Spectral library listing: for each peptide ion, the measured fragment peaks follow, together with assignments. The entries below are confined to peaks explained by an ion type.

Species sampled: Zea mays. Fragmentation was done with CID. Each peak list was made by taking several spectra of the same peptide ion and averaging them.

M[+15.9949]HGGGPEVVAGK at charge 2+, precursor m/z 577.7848
```text
275.163 15.4 = y3
285.095 31.0 = b2
341.142 8.5 = internal GGPE
356.225 9.1 = y4-H2O
374.239 9.0 = y4
456.155 23.3 = b5
476.221 10.1 = b10^2
504.261 50.7 = y11^2
545.778 34.0 = prec-CH4SO^2
568.771 8.8 = prec-H2O^2
569.264 7.0 = prec-NH3^2
682.242 15.6 = b7
683.253 14.1 = b7 13C
699.385 19.4 = y7
717.315 14.1 = b8-CH4SO
756.425 8.1 = y8
781.317 72.5 = b8
813.433 11.1 = y9
816.390 25.4 = b9-CH4SO
870.458 100.0 = y10
880.397 27.3 = b9
951.431 8.0 = b10
```
Probability correct: 0.99

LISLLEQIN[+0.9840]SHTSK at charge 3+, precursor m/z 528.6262
```text
296.188 9.7 = b3-H2O
522.751 11.3 = y9^2
523.245 12.3 = y9^2 13C
579.284 30.0 = y10^2
627.319 20.1 = y11-NH3^2
635.836 16.1 = y11^2
656.294 16.7 = y6-H2O
670.829 15.3 = y12-NH3^2
674.300 68.1 = y6
679.347 100.0 = y12^2
770.333 14.0 = y7-NH3
787.381 58.5 = y7
898.407 12.1 = y8-NH3
915.439 99.7 = y8
1044.490 19.5 = y9
1140.534 16.0 = y10-NH3
1157.573 23.8 = y10
1158.560 16.5 = y10 13C
```
Probability correct: 0.99